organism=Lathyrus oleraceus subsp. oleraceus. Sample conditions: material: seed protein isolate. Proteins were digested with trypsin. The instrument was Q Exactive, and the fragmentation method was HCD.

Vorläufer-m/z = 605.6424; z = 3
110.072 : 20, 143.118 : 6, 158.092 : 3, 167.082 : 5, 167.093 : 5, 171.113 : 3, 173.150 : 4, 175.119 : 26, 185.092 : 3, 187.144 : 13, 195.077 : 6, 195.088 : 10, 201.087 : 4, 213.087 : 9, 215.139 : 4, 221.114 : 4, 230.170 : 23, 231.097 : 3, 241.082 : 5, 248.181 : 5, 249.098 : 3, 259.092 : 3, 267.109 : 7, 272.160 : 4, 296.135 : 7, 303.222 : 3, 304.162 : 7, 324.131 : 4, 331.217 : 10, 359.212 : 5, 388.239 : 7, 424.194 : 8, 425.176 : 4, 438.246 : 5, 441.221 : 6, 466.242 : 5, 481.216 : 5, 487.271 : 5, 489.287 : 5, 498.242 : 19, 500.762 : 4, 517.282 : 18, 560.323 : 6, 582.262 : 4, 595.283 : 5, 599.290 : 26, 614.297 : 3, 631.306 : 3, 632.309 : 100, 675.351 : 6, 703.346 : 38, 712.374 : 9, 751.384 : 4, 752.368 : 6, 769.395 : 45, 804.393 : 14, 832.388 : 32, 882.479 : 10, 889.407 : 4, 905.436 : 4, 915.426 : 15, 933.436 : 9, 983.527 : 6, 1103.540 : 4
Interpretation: [+229.1629]-TGEDAETLGLTGHER [firm]
PTMs: a TMT 6/10/11-plex tag on the N-terminus | Formula: C72[13C]4H124N21[15N]O29 | Monoisotopic mass: 1813.9009 Da | Matched intensity: 89% | Bond coverage: 14 of 14 | Observed mass: 1813.905 Da
What each peak is: y1 +R (175.119); y2 +E (304.162); y3 +H (441.221); y3^2+ (221.114); y4 +G (498.242); y5 +T (599.290); y6 +L (712.374); y7 +G (769.395); y8 +L (882.479); y9 +T (983.527); b1 +[+229.1629]-T (331.217); b2 +G (388.239); b3 +E (517.282); b4 +D (632.309); b5 +A (703.346); b6 +E (832.388); b7 +T (933.436); b9 +LG (1103.540); y1-17 (158.092); y3-17 (424.194); y4-17 (481.216); y5-17 (582.262); y7-18 (751.384); y7-17 (752.368); b4-18 (614.297); b7-18 (915.426); a1 (303.222); a3 (489.287); a5 (675.351); a6 (804.393); a7 (905.436); internal LG-28 (143.118); internal GH-28 (167.093); internal LG (171.113); internal TL-28 (187.144); internal GH (195.088); internal AE (201.087); internal ET-18 (213.087); internal TL (215.139); internal ET (231.097); internal HE-18 (249.098); internal HE (267.109); internal TLG (272.160); internal TGH (296.135); internal GHE (324.131); internal TGHE (425.176); immonium H (110.072); tag ion (230.170)